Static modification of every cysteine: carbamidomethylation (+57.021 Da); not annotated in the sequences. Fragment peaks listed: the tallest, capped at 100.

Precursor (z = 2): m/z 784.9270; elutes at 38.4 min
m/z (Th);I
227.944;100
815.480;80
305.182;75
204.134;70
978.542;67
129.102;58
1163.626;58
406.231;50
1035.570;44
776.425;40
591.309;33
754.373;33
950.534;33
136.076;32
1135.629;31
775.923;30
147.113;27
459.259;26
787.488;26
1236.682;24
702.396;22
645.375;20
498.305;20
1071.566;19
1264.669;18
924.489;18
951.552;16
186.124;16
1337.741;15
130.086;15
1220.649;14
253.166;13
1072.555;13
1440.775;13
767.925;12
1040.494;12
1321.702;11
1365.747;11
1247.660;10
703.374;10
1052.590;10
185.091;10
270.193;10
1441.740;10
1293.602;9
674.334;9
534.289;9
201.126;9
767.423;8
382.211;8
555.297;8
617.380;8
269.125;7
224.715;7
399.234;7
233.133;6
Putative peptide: LREVFGLYGQTTGK - near certain, 99%
PTMs: none
Intensity explained: 71%
From protein: small monomeric GTPase (SAR1B, G5BN16)
Neutral mass: 1567.839 Da
Fragment ions: 129.102 is y1-H2O; 130.086 is y1-NH3; 136.076 is immonium Y; 147.113 is y1; 186.124 is y2-H2O; 204.134 is y2; 253.166 is b2-NH3; 270.193 is b2; 305.182 is y3; 382.211 is b3-NH3; 399.234 is b3; 406.231 is y4; 498.305 is b4; 534.289 is y5; 591.309 is y6; 617.380 is a5; 645.375 is b5; 702.396 is b6; 754.373 is y7; 775.923 is parent-H2O^2+; 776.425 is parent-H2O^2+ isotope; 787.488 is a7; 815.480 is b7; 924.489 is y9; 978.542 is b8; 1035.570 is b9; 1135.629 is a10; 1163.626 is b10; 1236.682 is a11; 1247.660 is b11-NH3; 1264.669 is b11

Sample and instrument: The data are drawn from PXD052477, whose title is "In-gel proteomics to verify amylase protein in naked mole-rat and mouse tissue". The study covers Mus musculus and Heterocephalus glaber. Experimental condition: extract: in-gel tryptic digest. Protease: trypsin. Mass spectrometer: Orbitrap Exploris 480. Fragmentation method: HCD.